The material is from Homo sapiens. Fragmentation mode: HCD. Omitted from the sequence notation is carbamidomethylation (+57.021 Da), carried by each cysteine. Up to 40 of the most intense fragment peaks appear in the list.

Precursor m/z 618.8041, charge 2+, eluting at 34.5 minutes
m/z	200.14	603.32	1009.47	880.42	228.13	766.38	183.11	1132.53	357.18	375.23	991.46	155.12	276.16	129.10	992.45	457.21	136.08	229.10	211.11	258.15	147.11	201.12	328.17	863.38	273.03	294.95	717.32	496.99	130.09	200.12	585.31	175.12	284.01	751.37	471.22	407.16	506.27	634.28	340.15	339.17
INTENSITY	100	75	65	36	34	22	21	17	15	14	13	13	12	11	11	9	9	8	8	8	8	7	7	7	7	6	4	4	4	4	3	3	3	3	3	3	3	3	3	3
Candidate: NLENYPMVEK, probability 99%
Elemental formula: C54H85N13O18S; Theoretical neutral mass: 1235.5856 Da; Precursor error: +6.5 ppm; Explained intensity: 83%; Backbone bonds with an ion: 8 of 9
Ions assigned:
| m/z | ion |
|---|---|
| 200.14 | a2 |
| 603.32 | y5 |
| 1009.47 | y8 |
| 880.42 | y7 |
| 228.13 | b2 |
| 766.38 | y6 |
| 357.18 | b3 |
| 375.23 | y3 |
| 991.46 | y8-18 |
| 276.16 | y2 |
| 129.10 | y1-18 |
| 992.45 | y8-17 |
| 457.21 | int. PMVE |
| 136.08 | imm. Y |
| 229.10 | int. PM |
| 211.11 | b2-17 |
| 258.15 | y2-18 |
| 147.11 | y1 |
| 328.17 | int. PMV |
| 130.09 | y1-17 |
| 585.31 | y5-18 |
| 471.22 | b4 |
| 407.16 | int. ENY |
| 506.27 | y4 |
| 634.28 | b5 |
| 340.15 | b3-17 |
| 339.17 | b3-18 |